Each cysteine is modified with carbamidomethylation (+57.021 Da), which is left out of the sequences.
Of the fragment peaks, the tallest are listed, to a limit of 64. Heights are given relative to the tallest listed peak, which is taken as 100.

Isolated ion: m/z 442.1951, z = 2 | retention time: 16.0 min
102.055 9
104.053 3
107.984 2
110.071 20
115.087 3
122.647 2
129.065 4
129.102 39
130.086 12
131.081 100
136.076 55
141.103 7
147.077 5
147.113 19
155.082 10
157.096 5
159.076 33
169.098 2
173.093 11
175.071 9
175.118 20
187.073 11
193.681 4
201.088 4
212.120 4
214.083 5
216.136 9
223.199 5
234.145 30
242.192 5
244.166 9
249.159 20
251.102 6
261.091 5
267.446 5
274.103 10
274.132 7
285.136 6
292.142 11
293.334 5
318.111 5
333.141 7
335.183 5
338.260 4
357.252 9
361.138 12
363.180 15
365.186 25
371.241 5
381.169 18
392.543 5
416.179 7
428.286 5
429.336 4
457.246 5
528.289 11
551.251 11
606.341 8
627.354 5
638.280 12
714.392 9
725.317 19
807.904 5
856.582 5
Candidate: SASSGEMSK
Confidence: firm, 99%
Mods: none
Monoisotopic mass: 882.3753 Da
Measured neutral mass: 882.376 Da
Residues the ladder does not order: S1-A2, G5-E6
Fragment ions:
147.113 → y1
234.145 → y2
365.186 → y3
551.251 → y5
638.280 → y6
725.317 → y7
159.076 → b2
333.141 → b4
129.102 → y1-H2O
130.086 → y1-NH3
216.136 → y2-H2O
131.081 → a2
274.103 → int(SGE)
318.111 → int(GEM)
361.138 → int(SSGE)
102.055 → imm(E)
104.053 → imm(M)

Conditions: Experimental condition: run type: standard. Fragmentation: HCD. No biological sample was used; the peptides were synthesised.